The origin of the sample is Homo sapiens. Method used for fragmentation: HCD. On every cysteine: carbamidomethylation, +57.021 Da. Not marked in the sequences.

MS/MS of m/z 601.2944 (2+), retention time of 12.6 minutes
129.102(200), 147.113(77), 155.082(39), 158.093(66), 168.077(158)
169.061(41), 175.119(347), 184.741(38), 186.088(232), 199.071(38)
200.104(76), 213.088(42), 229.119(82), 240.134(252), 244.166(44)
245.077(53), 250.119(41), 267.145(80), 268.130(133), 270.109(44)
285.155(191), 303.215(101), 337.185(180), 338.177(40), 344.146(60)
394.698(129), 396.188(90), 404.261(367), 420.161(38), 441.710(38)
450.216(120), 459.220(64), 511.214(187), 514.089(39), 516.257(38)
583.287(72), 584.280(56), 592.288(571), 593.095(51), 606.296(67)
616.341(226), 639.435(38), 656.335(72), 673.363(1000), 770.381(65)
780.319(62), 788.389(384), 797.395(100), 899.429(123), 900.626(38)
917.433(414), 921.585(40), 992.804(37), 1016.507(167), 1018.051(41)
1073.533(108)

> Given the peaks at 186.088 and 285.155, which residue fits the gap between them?
Here the gap is 99.067, a match for valine (V) with its residue mass of 99.068.

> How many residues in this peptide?
Number of residues: 11.

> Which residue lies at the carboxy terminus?
Arginine (R).

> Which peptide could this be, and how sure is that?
{"QGVEDGPDTKR": "99%"}

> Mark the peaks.
internal-GP	155.082
a2	158.093
b2-H2O	168.077
b2-NH3	169.061
y1	175.119
b2	186.088
internal-PD	213.088
internal-VE	229.119
internal-ED	245.077
b3-H2O	267.145
b3-NH3	268.130
internal-DGP	270.109
b3	285.155
y2	303.215
y6²⁺	337.185
internal-VED	344.146
y7²⁺	394.698
b4-H2O	396.188
y3	404.261
y8-H2O²⁺	450.216
y8²⁺	459.220
b5-H2O	511.214
precursor-H2O²⁺	592.288
y5	616.341
y6-NH3	656.335
y6	673.363
y7-H2O	770.381
b8-H2O	780.319
y7	788.389
y8-H2O	899.429
y8	917.433
y9	1016.507